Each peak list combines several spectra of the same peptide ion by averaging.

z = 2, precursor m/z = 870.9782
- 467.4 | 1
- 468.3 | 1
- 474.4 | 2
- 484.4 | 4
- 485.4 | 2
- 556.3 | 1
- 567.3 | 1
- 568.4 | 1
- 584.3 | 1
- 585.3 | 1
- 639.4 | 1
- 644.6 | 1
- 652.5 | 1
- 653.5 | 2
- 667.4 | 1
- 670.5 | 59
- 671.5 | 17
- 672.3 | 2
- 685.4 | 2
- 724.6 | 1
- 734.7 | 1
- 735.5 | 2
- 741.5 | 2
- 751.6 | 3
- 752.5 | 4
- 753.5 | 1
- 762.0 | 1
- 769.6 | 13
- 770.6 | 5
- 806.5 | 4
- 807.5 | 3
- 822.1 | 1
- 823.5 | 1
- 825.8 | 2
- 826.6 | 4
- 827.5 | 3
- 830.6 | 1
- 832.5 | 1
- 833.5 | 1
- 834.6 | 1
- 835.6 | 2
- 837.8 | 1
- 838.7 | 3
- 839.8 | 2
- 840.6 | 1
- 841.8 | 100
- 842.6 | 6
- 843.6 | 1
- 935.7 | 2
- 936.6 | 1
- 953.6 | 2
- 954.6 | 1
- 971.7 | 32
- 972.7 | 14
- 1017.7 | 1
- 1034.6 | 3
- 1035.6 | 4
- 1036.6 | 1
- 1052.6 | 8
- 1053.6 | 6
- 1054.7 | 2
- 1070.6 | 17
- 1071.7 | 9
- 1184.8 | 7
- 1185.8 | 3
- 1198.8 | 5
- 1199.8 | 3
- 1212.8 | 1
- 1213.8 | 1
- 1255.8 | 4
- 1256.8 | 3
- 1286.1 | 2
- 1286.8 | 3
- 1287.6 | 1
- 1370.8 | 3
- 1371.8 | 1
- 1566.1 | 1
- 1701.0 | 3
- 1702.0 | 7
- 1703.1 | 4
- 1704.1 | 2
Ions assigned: 670.5 = y(6); 751.6 = y(7)-H2O; 769.6 = y(7); 953.6 = y(9)-H2O; 971.7 = y(9); 1052.6 = y(10)-H2O; 1070.6 = y(10)
Proposed sequence: LAGQDAN[+0.9840]VTTVPVSVLR
Probability: 0.98
Modified residues: deamidation on N7
Elemental formula: C75H129N21O26
Theoretical neutral mass: 1739.9418 Da
Explained intensity: 31%
Protein: Protein HIGH CHLOROPHYLL FLUORESCENCE PHENOTYPE 244, chloroplastic (HCF244, O65502)
Protein positions: 298-314
Species: Arabidopsis thaliana

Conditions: This sample is of Arabidopsis thaliana origin. Spectra were acquired by CID fragmentation. Fragment tolerance: 0.5 m/z.